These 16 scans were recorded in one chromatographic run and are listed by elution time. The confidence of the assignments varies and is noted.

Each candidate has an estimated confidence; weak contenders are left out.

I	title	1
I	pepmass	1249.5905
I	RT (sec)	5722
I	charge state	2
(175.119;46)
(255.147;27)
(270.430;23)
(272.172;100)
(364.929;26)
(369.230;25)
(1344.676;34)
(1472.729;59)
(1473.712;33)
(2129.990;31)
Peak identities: {"175.119": "y1", "272.172": "y2", "1344.676": "y13", "1472.729": "y15", "255.147": "y2-17"}
Assignment: TEWATNAGGHGAGSLSAANLTEEPR via the M+1 peak (40%); alternatively TEWATN(deam)AGGHGAGSLSAANLTEEPR (20%)
A deamidated peptide is hard to tell from a heavier isotope of the unmodified one.

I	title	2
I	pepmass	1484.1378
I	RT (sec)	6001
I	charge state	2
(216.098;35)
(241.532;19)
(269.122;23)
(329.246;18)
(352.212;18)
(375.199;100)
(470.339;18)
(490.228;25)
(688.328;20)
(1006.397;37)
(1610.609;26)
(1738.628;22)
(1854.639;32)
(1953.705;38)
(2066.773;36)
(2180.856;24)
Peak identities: {"375.199": "y3", "490.228": "y4", "1006.397": "y8", "1738.628": "y14"}
Assignment: ALASQNTTLLVDEDEDEDEEEEDAER via the M+2 peak (45%); alternatively ALASQN(deam)TTLLVDEDEDEDEEEEDAER via the M+1 peak (10%)
A deamidated peptide is hard to tell from a heavier isotope of the unmodified one.

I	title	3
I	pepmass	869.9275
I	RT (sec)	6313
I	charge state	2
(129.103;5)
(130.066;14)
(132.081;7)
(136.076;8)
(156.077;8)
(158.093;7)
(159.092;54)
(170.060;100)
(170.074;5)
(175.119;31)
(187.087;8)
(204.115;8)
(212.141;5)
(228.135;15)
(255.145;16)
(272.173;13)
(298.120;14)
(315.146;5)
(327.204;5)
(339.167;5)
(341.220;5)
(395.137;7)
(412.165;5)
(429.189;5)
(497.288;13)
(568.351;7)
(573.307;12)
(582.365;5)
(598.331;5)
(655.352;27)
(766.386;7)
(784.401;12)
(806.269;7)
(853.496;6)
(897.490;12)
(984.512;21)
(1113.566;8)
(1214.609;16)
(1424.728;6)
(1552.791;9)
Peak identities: {"175.119": "y1", "272.173": "y2", "497.288": "y5", "598.331": "y6", "655.352": "y7", "784.401": "y8", "897.490": "y9", "984.512": "y10", "1113.566": "y11", "1214.609": "y12", "1424.728": "y14", "1552.791": "y15", "315.146": "b2", "412.165": "b3", "158.093": "y1-17", "255.145": "y2-17", "766.386": "y8-18", "298.120": "b2-17", "395.137": "b3-17", "339.167": "int QN(-nh3)I", "159.092": "immonium W"}
Assignment: WQN(-nh3)ITESIEGTGPAPR (75%)

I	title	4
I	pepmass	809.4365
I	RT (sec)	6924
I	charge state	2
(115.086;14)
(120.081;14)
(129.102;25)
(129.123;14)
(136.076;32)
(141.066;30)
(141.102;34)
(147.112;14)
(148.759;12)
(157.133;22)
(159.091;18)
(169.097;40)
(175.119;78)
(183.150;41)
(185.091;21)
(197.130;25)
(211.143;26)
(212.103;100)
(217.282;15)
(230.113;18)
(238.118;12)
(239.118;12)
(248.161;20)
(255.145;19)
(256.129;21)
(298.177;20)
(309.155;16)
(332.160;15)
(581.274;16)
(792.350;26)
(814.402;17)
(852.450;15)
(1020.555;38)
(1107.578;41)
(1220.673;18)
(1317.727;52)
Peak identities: {"175.119": "y1", "852.450": "y8", "1020.555": "y10", "1107.578": "y11", "1220.673": "y12", "1317.727": "y13", "230.113": "b3", "141.066": "b2-18", "212.103": "b3-18", "141.102": "int AP-28", "169.097": "int AP", "183.150": "int PI-28", "185.091": "int SP", "211.143": "int PI", "238.118": "int SPA-18", "256.129": "int SPA", "298.177": "int PIS", "332.160": "int PAY", "136.076": "immonium Y"}
Assignment: GTAAPISPAYLTSAAAR (90%)
Error: +3.8 ppm
Termini: one end was not made by the enzyme

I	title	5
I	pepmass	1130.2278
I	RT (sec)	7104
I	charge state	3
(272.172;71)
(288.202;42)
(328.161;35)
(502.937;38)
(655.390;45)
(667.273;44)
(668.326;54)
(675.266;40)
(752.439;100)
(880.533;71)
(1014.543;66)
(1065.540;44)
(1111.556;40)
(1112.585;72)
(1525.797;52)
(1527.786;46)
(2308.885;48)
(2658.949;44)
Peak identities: {"272.172": "y2", "655.390": "y6", "752.439": "y7", "880.533": "y8", "1525.797": "y15", "1065.540": "y21^2"}
Assignment: YVPPSESGLPDDDASIAFSDAGLSDKPPASKPR via the M+2 peak (60%)

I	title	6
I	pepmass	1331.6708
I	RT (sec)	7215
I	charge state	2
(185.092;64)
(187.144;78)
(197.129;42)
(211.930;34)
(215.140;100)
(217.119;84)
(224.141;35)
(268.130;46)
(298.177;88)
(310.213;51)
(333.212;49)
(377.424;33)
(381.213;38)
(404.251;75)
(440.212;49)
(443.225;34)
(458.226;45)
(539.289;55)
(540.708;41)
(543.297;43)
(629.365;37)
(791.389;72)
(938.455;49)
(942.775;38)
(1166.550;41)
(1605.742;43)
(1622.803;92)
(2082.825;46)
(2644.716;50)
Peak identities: {"333.212": "y3", "404.251": "y4", "791.389": "y8", "938.455": "y9", "1622.803": "y16", "215.140": "b2", "197.129": "b2-18", "310.213": "b3-18", "187.144": "a2", "458.226": "int PGTTT"}
Assignment: LTITTTGSYTPGTTTVQFGNTDASVK via the M+1 peak (60%)

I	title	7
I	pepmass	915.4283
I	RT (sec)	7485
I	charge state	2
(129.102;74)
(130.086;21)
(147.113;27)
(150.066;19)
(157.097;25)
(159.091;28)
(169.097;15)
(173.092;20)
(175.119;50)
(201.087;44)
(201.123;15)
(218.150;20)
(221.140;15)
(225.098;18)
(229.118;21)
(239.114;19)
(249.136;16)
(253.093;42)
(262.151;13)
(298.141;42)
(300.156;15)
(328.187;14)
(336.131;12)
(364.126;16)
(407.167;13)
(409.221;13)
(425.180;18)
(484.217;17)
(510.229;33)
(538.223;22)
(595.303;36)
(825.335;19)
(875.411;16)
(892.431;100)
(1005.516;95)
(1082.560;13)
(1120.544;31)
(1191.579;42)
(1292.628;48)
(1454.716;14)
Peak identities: {"175.119": "y1", "262.151": "y2", "409.221": "y3", "595.303": "y4", "892.431": "y7", "1005.516": "y8", "1120.544": "y9", "1191.579": "y10", "1292.628": "y11", "157.097": "b2", "538.223": "b5", "825.335": "b8", "875.411": "y7-17", "129.102": "a2", "510.229": "a5", "169.097": "int PA", "173.092": "int TA", "201.087": "int AE", "201.123": "int VE-28", "225.098": "int DH-28", "229.118": "int VE", "239.114": "int HT", "253.093": "int DH", "298.141": "int PAE", "300.156": "int ADI", "425.180": "int DHTA", "484.217": "int PAEW", "159.091": "immonium W"}
Assignment: GVEDHTADIPAEWFSR (99%)
Error: +2.2 ppm

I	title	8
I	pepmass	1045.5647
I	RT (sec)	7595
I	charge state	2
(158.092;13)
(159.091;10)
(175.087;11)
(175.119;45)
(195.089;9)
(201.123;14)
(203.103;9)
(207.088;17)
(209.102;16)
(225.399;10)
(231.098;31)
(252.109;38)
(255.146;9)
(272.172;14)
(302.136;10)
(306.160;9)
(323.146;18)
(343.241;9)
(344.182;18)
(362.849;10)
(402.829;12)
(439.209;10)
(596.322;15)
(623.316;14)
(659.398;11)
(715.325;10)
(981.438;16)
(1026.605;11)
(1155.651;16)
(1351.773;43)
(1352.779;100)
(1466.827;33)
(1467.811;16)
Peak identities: {"175.119": "y1", "1026.605": "y10", "1155.651": "y11", "1351.773": "y13", "231.098": "b2", "344.182": "b3", "623.316": "b6", "158.092": "y1-17", "203.103": "a2", "323.146": "int AHN", "1352.779": "y13 13C"}
Assignment: TELAAHNPVEAVALVQAAQR via the M+2 peak (55%); alternatively TELAAHN(deam)PVEAVALVQAAQR via the M+1 peak (35%)
A deamidated peptide is hard to tell from a heavier isotope of the unmodified one.

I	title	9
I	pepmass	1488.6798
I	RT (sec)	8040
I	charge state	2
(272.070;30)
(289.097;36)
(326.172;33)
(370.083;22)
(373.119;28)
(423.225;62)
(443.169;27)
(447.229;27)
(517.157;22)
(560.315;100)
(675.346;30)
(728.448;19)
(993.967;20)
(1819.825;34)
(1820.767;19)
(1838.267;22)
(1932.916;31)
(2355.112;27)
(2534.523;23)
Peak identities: {"447.229": "y4", "560.315": "y5", "675.346": "y6", "1819.825": "y17", "1932.916": "y18", "2355.112": "y22", "289.097": "b2", "272.070": "b2-17", "373.119": "b3-17", "443.169": "b4-18", "326.172": "int PLD", "423.225": "int PPLD"}
Assignment: QC(cam)TAC(cam)PPLDLGGGNLVEQC(cam)TEDLGSQR via the M+1 peak (90%)

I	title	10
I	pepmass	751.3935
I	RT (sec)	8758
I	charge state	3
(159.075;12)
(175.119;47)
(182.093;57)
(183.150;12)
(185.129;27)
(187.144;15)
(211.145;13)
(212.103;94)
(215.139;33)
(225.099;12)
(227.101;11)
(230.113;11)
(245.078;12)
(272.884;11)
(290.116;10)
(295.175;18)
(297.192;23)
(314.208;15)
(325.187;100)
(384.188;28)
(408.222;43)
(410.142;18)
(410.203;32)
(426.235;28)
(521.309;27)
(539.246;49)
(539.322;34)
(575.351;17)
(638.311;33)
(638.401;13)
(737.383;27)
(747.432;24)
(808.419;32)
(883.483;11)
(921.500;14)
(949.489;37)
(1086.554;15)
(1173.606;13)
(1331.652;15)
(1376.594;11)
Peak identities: {"175.119": "y1", "575.351": "y5", "747.432": "y7", "949.489": "y9", "1086.554": "y10", "1331.652": "y13", "410.203": "b4", "539.246": "b5", "638.311": "b6", "737.383": "b7", "808.419": "b8", "921.500": "b9", "182.093": "b2-18", "295.175": "b3-18", "159.075": "int AS", "185.129": "int AL", "187.144": "int TL-28", "215.139": "int TL", "225.099": "int SH"}
Assignment: QALD(-h2o)EVVALASSHSDATLSSLR (30%); alternatively QALDE(-h2o)VVALASSHSDATLSSLR (25%); alternatively QALDEVVALAS(-h2o)SHSDATLSSLR (10%); alternatively QALDEVVALASS(-h2o)HSDATLSSLR (10%)
Too few site-determining ions to place the modification firmly.

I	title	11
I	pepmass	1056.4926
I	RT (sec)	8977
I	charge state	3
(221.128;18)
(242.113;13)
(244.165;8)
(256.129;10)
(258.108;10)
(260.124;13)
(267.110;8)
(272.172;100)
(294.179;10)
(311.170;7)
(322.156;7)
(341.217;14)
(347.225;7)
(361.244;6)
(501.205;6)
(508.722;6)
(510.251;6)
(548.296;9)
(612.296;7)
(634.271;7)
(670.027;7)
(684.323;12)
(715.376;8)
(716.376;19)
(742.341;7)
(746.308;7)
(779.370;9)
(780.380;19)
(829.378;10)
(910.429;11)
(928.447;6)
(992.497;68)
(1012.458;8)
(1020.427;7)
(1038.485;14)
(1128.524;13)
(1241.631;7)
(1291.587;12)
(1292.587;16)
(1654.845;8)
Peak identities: {"272.172": "y2", "1291.587": "y11", "501.205": "b4", "742.341": "b6", "829.378": "b7", "928.447": "b8", "1128.524": "b10", "910.429": "b8-18", "612.296": "b11-18^2", "256.129": "int PAS", "258.108": "int N(deam)AA", "1292.587": "y11 13C"}
Assignment: AYHEQLSVAEITN(deam)AAFEPASMMVKC(cam)DPR via the M+1 peak (65%); alternatively AYHEQLSVAEITNAAFEPASMMVKC(cam)DPR via the M+2 peak (25%)
A deamidated peptide is hard to tell from a heavier isotope of the unmodified one.

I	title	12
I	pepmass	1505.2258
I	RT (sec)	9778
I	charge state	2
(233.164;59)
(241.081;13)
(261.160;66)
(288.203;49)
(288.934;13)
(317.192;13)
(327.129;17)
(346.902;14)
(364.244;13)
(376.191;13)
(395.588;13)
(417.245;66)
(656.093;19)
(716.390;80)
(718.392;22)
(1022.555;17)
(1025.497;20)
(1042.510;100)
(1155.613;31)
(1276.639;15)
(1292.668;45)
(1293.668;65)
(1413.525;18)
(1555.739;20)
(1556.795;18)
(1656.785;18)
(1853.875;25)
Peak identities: {"288.203": "y2", "417.245": "y3", "716.390": "y6", "1042.510": "y9", "1155.613": "y10", "1292.668": "y11", "261.160": "b2", "1025.497": "y9-17", "233.164": "a2", "327.129": "int PND", "1293.668": "y11 13C"}
Assignment: FLLTGEGYQEDVTFDHLPNDALDELR via the M+2 peak (85%); alternatively FLLTGEGYQ(deam)EDVTFDHLPNDALDELR via the M+1 peak (5%)
A deamidated peptide is hard to tell from a heavier isotope of the unmodified one.

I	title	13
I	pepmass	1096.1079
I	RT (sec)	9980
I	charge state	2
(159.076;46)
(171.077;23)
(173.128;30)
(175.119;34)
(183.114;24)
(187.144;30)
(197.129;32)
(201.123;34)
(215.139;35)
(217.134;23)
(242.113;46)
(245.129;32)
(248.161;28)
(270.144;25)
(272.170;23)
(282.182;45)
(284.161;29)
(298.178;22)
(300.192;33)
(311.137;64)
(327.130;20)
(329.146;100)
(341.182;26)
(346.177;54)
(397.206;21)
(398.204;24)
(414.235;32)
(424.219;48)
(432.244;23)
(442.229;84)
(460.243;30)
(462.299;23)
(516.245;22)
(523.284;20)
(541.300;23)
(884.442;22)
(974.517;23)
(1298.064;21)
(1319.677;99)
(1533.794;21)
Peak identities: {"248.161": "y2", "462.299": "y4", "974.517": "y10", "1319.677": "y13", "1533.794": "y15", "159.076": "b2", "460.243": "b5", "242.113": "b3-18", "329.146": "b4-18", "442.229": "b5-18", "541.300": "b6-18", "432.244": "a5", "282.182": "int SIV-18", "300.192": "int SIV", "327.130": "int N(-nh3)GAT", "346.177": "int PFT"}
Assignment: SATSIVVTLPFTSTVN(-nh3)GATLTK (35%)

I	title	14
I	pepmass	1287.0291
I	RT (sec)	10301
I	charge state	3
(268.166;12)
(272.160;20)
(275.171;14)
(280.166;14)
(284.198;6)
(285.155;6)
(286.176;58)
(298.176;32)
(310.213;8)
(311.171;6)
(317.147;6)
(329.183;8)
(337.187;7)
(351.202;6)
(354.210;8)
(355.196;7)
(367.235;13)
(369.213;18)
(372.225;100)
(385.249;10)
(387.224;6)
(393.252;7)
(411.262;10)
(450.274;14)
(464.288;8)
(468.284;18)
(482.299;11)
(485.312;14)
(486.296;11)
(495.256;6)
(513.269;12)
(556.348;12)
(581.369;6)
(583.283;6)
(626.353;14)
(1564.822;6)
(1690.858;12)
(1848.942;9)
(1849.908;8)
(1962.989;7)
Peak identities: nothing assigned
Assignment: unknown

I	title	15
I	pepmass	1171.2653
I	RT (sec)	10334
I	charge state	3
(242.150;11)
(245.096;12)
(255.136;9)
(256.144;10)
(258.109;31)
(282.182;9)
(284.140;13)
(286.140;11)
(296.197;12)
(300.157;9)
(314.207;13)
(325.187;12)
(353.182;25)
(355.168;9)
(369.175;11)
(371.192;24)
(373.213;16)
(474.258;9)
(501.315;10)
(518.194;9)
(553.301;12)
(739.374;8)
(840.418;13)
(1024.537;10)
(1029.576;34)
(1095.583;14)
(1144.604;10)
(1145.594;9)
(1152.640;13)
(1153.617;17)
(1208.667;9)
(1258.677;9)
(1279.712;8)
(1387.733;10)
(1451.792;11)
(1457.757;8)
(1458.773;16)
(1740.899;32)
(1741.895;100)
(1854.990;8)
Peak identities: {"373.213": "y3", "474.258": "y4", "739.374": "y7", "840.418": "y8", "1024.537": "y10", "1095.583": "y11", "1208.667": "y12", "1279.712": "y13", "1451.792": "y15", "258.109": "b2", "371.192": "b3", "353.182": "b3-18", "553.301": "b5-18", "1152.640": "b11-18", "1153.617": "b11-17", "296.197": "int LLS-18", "314.207": "int LLS", "518.194": "int PM(ox)SGE"}
Assignment: EQLLSLLQSTGEPM(ox)SGEELTAALAALTGAHTPEK via the M+2 peak (80%); alternatively EQLLSLLQ(deam)STGEPM(ox)SGEELTAALAALTGAHTPEK via the M+1 peak (10%)
A deamidated peptide is hard to tell from a heavier isotope of the unmodified one.

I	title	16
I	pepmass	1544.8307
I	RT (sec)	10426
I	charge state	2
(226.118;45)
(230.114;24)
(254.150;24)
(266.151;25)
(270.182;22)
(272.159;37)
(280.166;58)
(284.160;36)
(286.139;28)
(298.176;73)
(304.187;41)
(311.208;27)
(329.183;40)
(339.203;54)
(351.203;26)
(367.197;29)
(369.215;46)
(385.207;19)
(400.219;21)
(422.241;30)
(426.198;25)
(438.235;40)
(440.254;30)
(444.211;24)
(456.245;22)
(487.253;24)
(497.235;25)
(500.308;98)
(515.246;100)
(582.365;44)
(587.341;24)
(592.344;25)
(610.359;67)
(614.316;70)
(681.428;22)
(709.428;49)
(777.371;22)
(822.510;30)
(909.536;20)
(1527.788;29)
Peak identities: {"304.187": "y3", "500.308": "y5", "587.341": "y6", "286.139": "b3", "444.211": "b5", "515.246": "b6", "614.316": "b7", "777.371": "b8", "426.198": "b5-18", "497.235": "b6-18", "487.253": "a6", "226.118": "int PAG", "230.114": "int TGA", "254.150": "int AVT-18", "266.151": "int SPV-18", "270.182": "int GLV", "272.159": "int AVT", "280.166": "int LSP-18", "284.160": "int SPV", "298.176": "int LSP", "329.183": "int AVTG", "339.203": "int LPAG", "369.215": "int PVTA", "385.207": "int SPVT", "440.254": "int PAGLT"}
Assignment: DAVTGAVYTDDTVASTLPAGLTGLVLSPVTAL (85%)
Error: +7.8 ppm
Termini: one end was not made by the enzyme

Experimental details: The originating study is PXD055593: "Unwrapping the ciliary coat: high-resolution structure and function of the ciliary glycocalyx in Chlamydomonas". Sample source (organism): Chlamydomonas reinhardtii. The study characterises the ciliary glycocalyx of Chlamydomonas reinhardtii, whose main component is the mucin-like glycoprotein FMG1B, using cryo-EM, cryo-ET and proteomics, and compares wild type with fmg1b and fmg1a-fmg1b mutants. The runs deposited here are in-source CID LC-MS/MS analyses of isolated cilia from the wild-type strain, used to identify N-glycosites of FMG1B. Sample details: strain: M32; genotype: wild type; material: isolated cilia. The proteins were cleaved with trypsin. How were the spectra acquired? On Q Exactive HF, using HCD.